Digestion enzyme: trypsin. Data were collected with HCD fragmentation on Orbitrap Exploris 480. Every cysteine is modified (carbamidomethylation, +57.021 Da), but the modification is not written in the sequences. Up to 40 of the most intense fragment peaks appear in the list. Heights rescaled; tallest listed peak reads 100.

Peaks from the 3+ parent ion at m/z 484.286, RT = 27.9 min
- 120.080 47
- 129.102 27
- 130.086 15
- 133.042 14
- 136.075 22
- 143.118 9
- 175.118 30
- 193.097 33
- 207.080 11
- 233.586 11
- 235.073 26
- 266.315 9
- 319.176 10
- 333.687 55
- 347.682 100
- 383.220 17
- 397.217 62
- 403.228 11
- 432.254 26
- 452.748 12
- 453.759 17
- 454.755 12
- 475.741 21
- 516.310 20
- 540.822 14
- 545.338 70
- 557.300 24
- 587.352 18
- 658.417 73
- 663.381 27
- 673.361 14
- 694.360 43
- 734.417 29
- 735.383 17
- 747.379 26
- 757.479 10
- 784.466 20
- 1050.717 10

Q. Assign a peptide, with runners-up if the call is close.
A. IRDATHVILISGR
How sure: 99%

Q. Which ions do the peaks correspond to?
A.
mz,ion
175.118,y1
319.176,y3
347.682,b6^2
397.217,b7^2
432.254,y4
453.759,b8^2
545.338,y5
557.300,b5
658.417,y6
694.360,b6
757.479,y7

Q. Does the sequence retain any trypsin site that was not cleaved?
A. Yes; the enzyme missed 1, after R2.

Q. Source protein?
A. PAX-interacting protein 1 (pis-1, Q9U370), residues 861 to 873.

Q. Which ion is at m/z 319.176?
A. Peak m/z 319.176 -> y3: the last 3 residues (SGR), charge 1+.